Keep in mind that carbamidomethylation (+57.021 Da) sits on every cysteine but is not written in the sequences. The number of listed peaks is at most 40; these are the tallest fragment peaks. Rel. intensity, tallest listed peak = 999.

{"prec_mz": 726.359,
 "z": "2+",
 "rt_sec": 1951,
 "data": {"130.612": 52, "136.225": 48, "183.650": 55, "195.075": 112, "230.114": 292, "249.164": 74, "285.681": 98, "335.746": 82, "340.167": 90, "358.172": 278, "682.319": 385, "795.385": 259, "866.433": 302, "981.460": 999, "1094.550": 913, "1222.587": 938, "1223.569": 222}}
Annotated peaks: 981.460 [y8], 1222.587 [y10], 1094.550 [y9], 682.319 [y5], 866.433 [y7], 230.114 [b2], 358.172 [b3], 795.385 [y6], 340.167 [b3-H2O]
Best match: TQQIDAITEYNR
Match confidence: near certain
Modifications: none | Elemental formula: C61H98N18O23 | Calculated monoisotopic mass: 1450.7052 Da | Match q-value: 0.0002 | Source protein: LD24839p (Dmel\CG15141, Q9VJE3) | Taxon: Drosophila melanogaster | Observed mass: 1450.703 Da | Residues the ladder does not order: T1-Q2, T8-R12

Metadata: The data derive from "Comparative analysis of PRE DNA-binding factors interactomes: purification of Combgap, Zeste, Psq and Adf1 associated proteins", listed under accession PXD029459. Organism: Drosophila melanogaster. Sample conditions: strain: S2 cells; material: nuclear extract; extract: immunoprecipitation eluate. Proteins were subjected to digestion with trypsin. MS/MS acquired on Orbitrap Fusion Lumos.